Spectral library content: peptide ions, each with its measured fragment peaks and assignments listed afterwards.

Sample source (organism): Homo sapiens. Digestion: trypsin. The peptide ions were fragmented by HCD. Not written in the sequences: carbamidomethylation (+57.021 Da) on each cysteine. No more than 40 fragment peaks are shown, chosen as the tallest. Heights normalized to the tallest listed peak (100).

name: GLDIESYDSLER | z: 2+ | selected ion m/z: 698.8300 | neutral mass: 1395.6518
#,m/z,I(rel) %,ion
1,1226.5487,23,y10
2,1112.5117,12,
3,1111.5258,19,y9
4,998.4418,100,y8
5,980.4260,18,b9
6,917.9775,5,
7,869.4002,97,y7
8,782.3652,32,y6
9,619.3092,21,y5
10,584.7982,3,
11,568.2711,6,
12,529.2185,3,
13,525.0505,3,
14,504.2770,44,y4
15,500.2675,4,
16,415.1815,4,
17,397.1711,6,
18,371.2282,18,
19,334.1971,3,
20,326.2446,3,
21,286.1396,83,b3
22,286.1102,5,
23,282.1443,3,
24,243.1341,4,internal IE
25,233.1636,4,
26,231.0973,4,
27,229.1180,12,internal LD
28,215.1400,3,internal IE-CO
29,201.1234,46,internal SL
30,197.1291,3,
31,183.1122,3,internal SL-H2O
32,175.1185,17,y1
33,171.1129,35,b2
34,147.1130,3,
35,143.1179,37,a2
36,136.0758,6,immonium Y
37,130.0864,3,
38,129.1027,7,
39,120.0809,5,
40,110.0718,4,
END
Estimated confidence: confident

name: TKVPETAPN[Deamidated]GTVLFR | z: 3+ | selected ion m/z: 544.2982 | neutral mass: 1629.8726
#,m/z,I(rel) %,ion
1,904.4895,100,y8
2,886.4765,22,y8-H2O
3,807.4369,100,y7
4,789.4183,20,
5,727.3998,38,b7
6,709.3937,12,b7-H2O
7,692.4103,90,y6
8,674.4026,10,y6-H2O
9,656.3640,16,b6
10,654.3474,16,
11,638.3513,11,b6-H2O
12,635.3894,14,y5
13,628.3311,15,
14,610.3217,10,
15,583.3112,11,internal PN[Deamidated]GTVL
16,555.3107,8,b5
17,534.3400,39,y4
18,501.3024,10,
19,452.7480,88,y8++
20,443.7447,28,y8-H2O++
21,435.2730,46,y3
22,400.2580,12,
23,399.1872,21,internal PETA
24,381.1770,10,
25,355.1606,8,
26,353.1441,8,
27,329.2190,22,b3
28,328.1515,20,internal PET
29,322.1875,19,y2
30,311.2081,9,b3-H2O
31,310.1404,17,internal PET-H2O
32,270.1087,9,internal PN[Deamidated]G
33,230.1499,21,b2
34,227.1031,22,internal PE
35,213.0873,31,internal PN[Deamidated]
36,199.1078,9,internal PE-CO
37,185.0925,11,internal PN[Deamidated]-CO
38,175.1196,17,y1
39,136.0757,10,
40,129.1026,25,
END
Estimated confidence: confident

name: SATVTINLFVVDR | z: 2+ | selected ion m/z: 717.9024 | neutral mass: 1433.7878
#,m/z,I(rel) %,ion
1,1276.7361,6,y11
2,1175.6801,18,y10
3,1076.6104,100,y9
4,1059.5938,4,y9-NH3
5,975.5627,45,y8
6,862.4775,74,y7
7,859.4630,4,
8,845.4539,4,y7-NH3
9,748.4361,18,y6
10,635.3513,34,y5
11,629.8604,6,y11-H2O++
12,537.3044,6,
13,488.2827,16,y4
14,460.2408,4,b5
15,442.2261,9,b5-H2O
16,438.2349,5,
17,424.2186,11,
18,389.2154,13,y3
19,375.2016,4,internal NLF
20,341.1821,19,b4-H2O
21,329.1826,4,internal TIN
22,313.1872,13,
23,302.1709,5,internal TVT
24,302.0983,5,
25,290.1459,7,y2
26,284.1605,8,internal TVT-H2O
27,260.1242,26,b3
28,245.0771,6,
29,242.1136,45,b3-H2O
30,228.1349,5,internal IN
31,215.1033,5,internal VD
32,201.1236,10,internal TV
33,187.1442,6,
34,175.1191,25,y1
35,173.1286,14,internal TV-CO
36,159.0766,13,b2
37,155.1179,5,
38,131.0816,12,a2
39,129.1025,4,
40,120.0810,4,immonium F
END
Estimated confidence: confident

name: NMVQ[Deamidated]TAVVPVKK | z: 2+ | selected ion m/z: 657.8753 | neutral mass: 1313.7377
#,m/z,I(rel) %,ion
1,1185.6833,5,
2,1069.6605,56,y10
3,972.5652,13,
4,971.5844,43,
5,970.5938,66,y9
6,952.5919,14,y9-H2O
7,940.5892,9,
8,872.4606,16,
9,841.5454,48,y8
10,745.3699,5,
11,740.5009,24,y7
12,724.4064,8,
13,669.4642,23,y6
14,649.8659,12,
15,649.3724,14,
16,648.8766,8,precursor-H2O++
17,640.3504,6,
18,628.2785,5,b6-H2O
19,570.3971,26,y5
20,535.3347,11,y10++
21,471.3297,100,y4
22,442.3027,15,
23,431.2613,9,
24,383.1922,9,
25,345.1598,62,b3
26,343.2335,60,
27,328.1329,13,b3-NH3
28,325.2233,30,internal PVK
29,318.1771,9,
30,275.2085,14,y2
31,246.0905,74,b2
32,218.0956,68,a2
33,201.1232,9,
34,197.1287,16,internal VP
35,175.1195,5,
36,170.0924,52,
37,169.1339,13,internal VP-CO
38,147.1127,22,y1
39,130.0868,5,y1-NH3
40,129.1022,51,y1-H2O
END
Estimated confidence: confident